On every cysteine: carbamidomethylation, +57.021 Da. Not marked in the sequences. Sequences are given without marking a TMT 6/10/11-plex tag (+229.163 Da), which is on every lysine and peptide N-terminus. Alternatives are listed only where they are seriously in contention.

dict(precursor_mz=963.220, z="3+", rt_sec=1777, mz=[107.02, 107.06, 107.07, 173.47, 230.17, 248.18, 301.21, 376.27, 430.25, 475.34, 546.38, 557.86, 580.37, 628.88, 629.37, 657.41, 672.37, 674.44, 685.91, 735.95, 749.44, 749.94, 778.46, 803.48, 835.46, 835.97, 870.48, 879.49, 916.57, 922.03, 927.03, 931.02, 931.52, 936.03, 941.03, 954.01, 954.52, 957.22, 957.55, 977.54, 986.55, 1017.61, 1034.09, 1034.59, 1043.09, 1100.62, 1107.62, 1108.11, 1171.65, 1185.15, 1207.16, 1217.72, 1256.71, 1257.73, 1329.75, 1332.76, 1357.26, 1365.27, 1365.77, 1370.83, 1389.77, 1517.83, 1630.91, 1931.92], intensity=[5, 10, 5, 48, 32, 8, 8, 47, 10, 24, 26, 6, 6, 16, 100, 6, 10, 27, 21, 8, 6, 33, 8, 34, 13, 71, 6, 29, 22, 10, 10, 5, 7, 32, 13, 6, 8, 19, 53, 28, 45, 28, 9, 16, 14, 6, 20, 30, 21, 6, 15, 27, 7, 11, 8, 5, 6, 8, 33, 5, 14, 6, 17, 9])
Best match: AELEKLDLQGDSLTLEQAVK, 0.99
Formula: C119[13C]12H222N27[15N]3O41
Calculated monoisotopic mass: 2886.6522 Da
Bonds covered: 16 of 19
Protein match: Proteasome subunit alpha type (CTHT_0059300, G0SD84)
Position in protein: 201-220
Taxon: Chaetomium thermophilum
Order not shown by the fragments: L3-E4, K5-D7
Annotated peaks:
230.17 → intact tag
301.21 → b1
376.27 → y1
430.25 → b2
475.34 → y2
546.38 → y3
629.37 → b7 2+
657.41 → y4-NH3
672.37 → b4
674.44 → y4
685.91 → b8 2+
749.94 → b9 2+
778.46 → b10 2+
803.48 → y5
835.97 → b11 2+
870.48 → b12-H2O 2+
879.49 → b12 2+
916.57 → y6
927.03 → b13-H2O 2+
936.03 → b13 2+
957.22 → parent-H2O 3+
957.55 → parent-NH3 3+
977.54 → b14-H2O 2+
986.55 → b14 2+
1017.61 → y7
1034.09 → b15-H2O 2+
1034.59 → b15-NH3 2+
1043.09 → b15 2+
1107.62 → b16 2+
1108.11 → b16 2+ iso1
1171.65 → b17 2+
1207.16 → b18 2+
1217.72 → y9
1256.71 → b19 2+
1257.73 → b7
1332.76 → y10
1370.83 → b8
1389.77 → y11
1517.83 → y12
1630.91 → y13

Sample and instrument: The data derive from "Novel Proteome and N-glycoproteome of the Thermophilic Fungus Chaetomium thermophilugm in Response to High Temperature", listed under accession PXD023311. Biological source: Thermochaetoides thermophila. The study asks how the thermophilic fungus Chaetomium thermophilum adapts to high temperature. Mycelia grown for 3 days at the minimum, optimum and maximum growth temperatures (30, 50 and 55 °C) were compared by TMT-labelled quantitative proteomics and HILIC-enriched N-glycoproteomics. The sample: strain: CGMCC 3.17990; material: mycelium; medium: CCM medium; time: 3 days growth; temperature: 30, 50 and 55 °C mixed in one TMT set; fraction: 15. Proteins were digested with trypsin. Fragmentation: HCD; instrument: Q Exactive Plus.